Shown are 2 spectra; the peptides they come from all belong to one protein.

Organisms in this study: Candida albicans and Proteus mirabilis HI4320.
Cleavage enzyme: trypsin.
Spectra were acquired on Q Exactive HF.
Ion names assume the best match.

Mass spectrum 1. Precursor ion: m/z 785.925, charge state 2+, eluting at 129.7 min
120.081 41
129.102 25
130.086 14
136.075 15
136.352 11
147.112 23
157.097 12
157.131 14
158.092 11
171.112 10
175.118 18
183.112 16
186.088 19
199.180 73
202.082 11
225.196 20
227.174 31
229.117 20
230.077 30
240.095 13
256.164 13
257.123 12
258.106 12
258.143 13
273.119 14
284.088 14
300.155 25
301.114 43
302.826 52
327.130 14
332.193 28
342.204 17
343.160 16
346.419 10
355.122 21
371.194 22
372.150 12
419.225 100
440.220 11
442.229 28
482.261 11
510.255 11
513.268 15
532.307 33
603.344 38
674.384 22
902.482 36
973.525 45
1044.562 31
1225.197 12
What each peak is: 129.10 -> y1-H2O | 130.09 -> y1-NH3 | 147.11 -> y1 | 158.09 -> int NA-CO | 186.09 -> int NA | 199.18 -> a2 | 202.08 -> int DN-CO | 227.17 -> b2 | 229.12 -> int LD | 230.08 -> int DN | 256.16 -> int LAA | 257.12 -> int NAA | 258.11 -> int AAD | 258.14 -> y2-NH3 | 273.12 -> int SGQ | 300.16 -> int ADL | 301.11 -> int DNA | 332.19 -> y3 | 342.20 -> b3 | 343.16 -> int LDN | 371.19 -> int AADL | 372.15 -> int DNAA | 419.23 -> y4 | 510.26 -> b5-NH3 | 532.31 -> y5 | 603.34 -> y6 | 674.38 -> y7 | 902.48 -> y9 | 973.53 -> y10 | 1044.56 -> y11
Peptide: LLDNAAADLAAISGQK
ID confidence: secure, 99%

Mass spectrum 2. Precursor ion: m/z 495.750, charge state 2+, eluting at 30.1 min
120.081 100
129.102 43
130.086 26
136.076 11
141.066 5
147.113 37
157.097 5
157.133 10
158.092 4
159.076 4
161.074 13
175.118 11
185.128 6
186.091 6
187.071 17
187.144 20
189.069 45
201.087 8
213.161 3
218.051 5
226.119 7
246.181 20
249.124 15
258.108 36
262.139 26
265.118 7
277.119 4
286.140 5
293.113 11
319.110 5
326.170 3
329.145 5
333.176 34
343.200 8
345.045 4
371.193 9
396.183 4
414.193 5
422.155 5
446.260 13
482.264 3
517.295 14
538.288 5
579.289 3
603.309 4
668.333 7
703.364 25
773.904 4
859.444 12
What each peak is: 129.10 -> y1-H2O | 130.09 -> y1-NH3 | 147.11 -> y1 | 161.07 -> a2 | 189.07 -> b2 | 258.11 -> int GEA | 262.14 -> y2 | 286.14 -> int VGE | 333.18 -> y3 | 371.19 -> int GEAI | 446.26 -> y4 | 517.30 -> y5 | 703.36 -> y7 | 859.44 -> y9
Peptide: MGVGEAIADK
ID confidence: secure, 99%

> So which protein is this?
Large ribosomal subunit protein uL5 (rplE, B4F1J6, Proteus mirabilis).

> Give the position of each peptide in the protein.
MGVGEAIADK (38-47), LLDNAAADLAAISGQK (49-64).

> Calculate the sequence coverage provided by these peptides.
They cover 15% of the protein, 26 of its 179 residues.